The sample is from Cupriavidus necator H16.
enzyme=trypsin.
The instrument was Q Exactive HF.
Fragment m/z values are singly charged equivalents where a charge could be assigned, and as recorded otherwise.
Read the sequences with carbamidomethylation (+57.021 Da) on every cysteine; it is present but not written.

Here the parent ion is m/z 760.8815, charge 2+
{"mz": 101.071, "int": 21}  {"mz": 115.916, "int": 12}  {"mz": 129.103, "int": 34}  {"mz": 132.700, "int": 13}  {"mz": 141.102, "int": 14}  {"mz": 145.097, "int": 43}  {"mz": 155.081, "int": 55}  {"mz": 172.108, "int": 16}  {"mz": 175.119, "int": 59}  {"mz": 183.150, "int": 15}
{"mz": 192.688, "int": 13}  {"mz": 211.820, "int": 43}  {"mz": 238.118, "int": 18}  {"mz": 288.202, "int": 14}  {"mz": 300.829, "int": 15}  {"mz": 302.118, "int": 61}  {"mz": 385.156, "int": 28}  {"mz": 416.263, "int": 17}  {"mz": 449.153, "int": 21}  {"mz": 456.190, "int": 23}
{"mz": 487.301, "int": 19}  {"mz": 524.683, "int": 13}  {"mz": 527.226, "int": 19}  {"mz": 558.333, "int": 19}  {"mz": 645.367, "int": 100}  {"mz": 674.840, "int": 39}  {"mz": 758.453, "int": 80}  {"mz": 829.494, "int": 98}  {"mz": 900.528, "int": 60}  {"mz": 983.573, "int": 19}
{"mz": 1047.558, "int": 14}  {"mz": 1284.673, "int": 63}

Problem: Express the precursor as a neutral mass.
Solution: The calculation (m/z − 1.00728) × 2 returns 1519.748 Da.

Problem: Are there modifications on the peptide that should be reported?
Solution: Yes, report oxidation on M5 and oxidation on M6.

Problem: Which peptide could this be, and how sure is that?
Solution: TAPGM[+15.9949]M[+15.9949]AALSAAQLR (confident)

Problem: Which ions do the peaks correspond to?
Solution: 175.119 y1; 288.202 y2; 416.263 y3; 487.301 y4; 558.333 y5; 645.367 y6; 758.453 y7; 829.494 y8; 900.528 y9; 1047.558 y10; 674.840 y13 2+; 1284.673 y13-CH4SO; 155.081 b2-H2O; 456.190 b5-H2O; 145.097 a2; 302.118 PGM[+15.9949] internal; 449.153 PGM[+15.9949]M[+15.9949] internal; 101.071 immonium Q

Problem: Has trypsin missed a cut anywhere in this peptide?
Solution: There are none.

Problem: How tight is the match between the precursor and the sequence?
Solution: Calculation gives m/z 760.8816, hence an error of -0.2 ppm.

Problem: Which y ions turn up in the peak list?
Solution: y1, y2, y3, y4, y5, y6, y7, y8, y9, y10 and y13.

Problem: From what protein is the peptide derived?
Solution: ParB/RepB/Spo0J family partition protein (parB, Q7WWW7), residues 34 to 48.